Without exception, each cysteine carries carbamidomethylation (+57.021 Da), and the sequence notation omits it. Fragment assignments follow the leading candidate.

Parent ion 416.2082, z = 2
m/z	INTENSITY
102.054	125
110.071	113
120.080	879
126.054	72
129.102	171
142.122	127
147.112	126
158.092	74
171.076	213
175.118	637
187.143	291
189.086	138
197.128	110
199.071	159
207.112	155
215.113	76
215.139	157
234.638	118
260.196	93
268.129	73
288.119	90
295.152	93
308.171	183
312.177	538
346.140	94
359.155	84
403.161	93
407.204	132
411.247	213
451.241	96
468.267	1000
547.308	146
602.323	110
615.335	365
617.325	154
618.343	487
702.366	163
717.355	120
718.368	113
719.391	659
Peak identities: y1 (175.118); y2 (312.177); y3 (411.247); y4 (468.267); y4^2 (234.638); y5 (615.335); y5^2 (308.171); y6 (702.366); y1-17 (158.092); y2-17 (295.152); y4-17 (451.241); b2-18 (199.071); b3-18 (346.140); b4-18 (403.161); a1 (102.054); a2 (189.086); precursor-18^2 (407.204); imm H (110.071); imm F (120.080)
Potential peptides:
  ESFGVHR (confidence 99%)
Mods: none; Precursor error: -2.0 ppm; Bond coverage: 6 of 6; Source protein: 1,4-alpha-glucan-branching enzyme (GBE1, Q04446); Specificity: one end was not made by the enzyme; Order not fixed by the main ion series: none

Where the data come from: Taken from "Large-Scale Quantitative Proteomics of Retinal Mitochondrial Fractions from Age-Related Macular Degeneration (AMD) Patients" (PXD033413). Sample organism: Homo sapiens. Experimental condition: material: retinal pigment epithelium, organelle-enriched fraction; clinical group: early AMD (Minnesota Grading System stage 2). The digestion used trypsin. Measured on Orbitrap Fusion Lumos.